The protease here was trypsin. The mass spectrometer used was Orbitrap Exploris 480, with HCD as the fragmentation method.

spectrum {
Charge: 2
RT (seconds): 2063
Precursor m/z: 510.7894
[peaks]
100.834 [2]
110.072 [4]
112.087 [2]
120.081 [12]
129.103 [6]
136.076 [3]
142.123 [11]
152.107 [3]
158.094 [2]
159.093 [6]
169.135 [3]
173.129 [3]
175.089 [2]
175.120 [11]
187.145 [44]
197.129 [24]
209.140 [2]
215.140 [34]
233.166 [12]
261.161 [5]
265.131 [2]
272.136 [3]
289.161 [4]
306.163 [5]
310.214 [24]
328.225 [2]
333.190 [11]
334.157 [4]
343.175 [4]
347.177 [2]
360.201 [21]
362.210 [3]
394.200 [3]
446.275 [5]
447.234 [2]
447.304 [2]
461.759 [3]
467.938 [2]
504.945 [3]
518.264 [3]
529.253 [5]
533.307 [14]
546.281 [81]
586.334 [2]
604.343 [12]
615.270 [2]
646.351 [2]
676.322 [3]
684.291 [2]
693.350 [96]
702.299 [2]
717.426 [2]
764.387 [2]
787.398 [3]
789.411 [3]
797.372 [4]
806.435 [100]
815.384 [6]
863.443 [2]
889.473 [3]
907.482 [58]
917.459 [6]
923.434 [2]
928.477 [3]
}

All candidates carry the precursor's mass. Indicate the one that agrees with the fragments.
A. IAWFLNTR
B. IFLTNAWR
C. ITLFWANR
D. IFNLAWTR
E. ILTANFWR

ITLFWANR, option C. Matched b and y fragment ions: 2 for A, 4 for B, 10 for C, 3 for D and 5 for E.

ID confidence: almost certain
Explained peaks:
175.120	y1 +R
289.161	y2 +N
360.201	y3 +A
546.281	y4 +W
693.350	y5 +F
347.177	y5^2
806.435	y6 +L
907.482	y7 +T
215.140	b2 +IT
328.225	b3 +L
158.094	y1-17
272.136	y2-17
343.175	y3-17
529.253	y4-17
265.131	y4-17^2
676.322	y5-17
789.411	y6-17
889.473	y7-18
197.129	b2-18
310.214	b3-18
187.145	a2
233.166	int. LF-28
261.161	int. LF
306.163	int. FW-28
334.157	int. FW
362.210	int. TLF
112.087	R-17 immonium
120.081	F immonium
159.093	W immonium
Likely interfering peptide: GWFHSSLLASIGTR (3+), giving y3 333.190, y4 446.275, y5 533.307, y6 604.343, b5 615.270, b6 702.299, y7 717.426, b7 815.384, b8 928.477